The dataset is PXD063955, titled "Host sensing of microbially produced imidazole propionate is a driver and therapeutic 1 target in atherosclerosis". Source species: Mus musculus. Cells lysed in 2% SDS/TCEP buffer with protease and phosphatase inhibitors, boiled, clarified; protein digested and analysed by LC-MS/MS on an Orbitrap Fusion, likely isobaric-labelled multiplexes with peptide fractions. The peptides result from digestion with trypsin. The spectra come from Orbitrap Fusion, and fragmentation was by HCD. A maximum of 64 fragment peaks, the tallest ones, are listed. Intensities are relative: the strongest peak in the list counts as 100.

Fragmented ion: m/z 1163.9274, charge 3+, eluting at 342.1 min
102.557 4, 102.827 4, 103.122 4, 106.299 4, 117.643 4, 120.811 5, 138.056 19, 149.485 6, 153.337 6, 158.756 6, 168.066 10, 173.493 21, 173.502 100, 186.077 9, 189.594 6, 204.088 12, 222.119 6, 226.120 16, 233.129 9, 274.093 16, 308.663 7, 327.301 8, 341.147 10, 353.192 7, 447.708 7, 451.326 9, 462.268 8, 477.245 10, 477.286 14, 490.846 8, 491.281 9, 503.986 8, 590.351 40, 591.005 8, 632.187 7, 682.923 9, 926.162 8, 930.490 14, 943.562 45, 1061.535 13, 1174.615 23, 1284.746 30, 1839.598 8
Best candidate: (tmtpro)-EGVPGADMLPQPYLDASC(cam)PMLPTALVSLSR
P(correct): 90%
Modifications: a TMTpro tag on the N-terminus and carbamidomethylation on C18
Chemical formula: C147[13C]7H250N36[15N]2O47S3
Precursor error: -2.1 ppm
Explained intensity: 36%
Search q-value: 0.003
Measured neutral mass: 3488.760 Da
Explained peaks: 226.120 -> PGA internal | 341.147 -> PGAD internal | 462.268 -> y4 | 491.281 -> b2 | 590.351 -> b3 | 930.490 -> b7 | 943.562 -> y9 | 1061.535 -> b8 | 1174.615 -> b9 | 1284.746 -> y12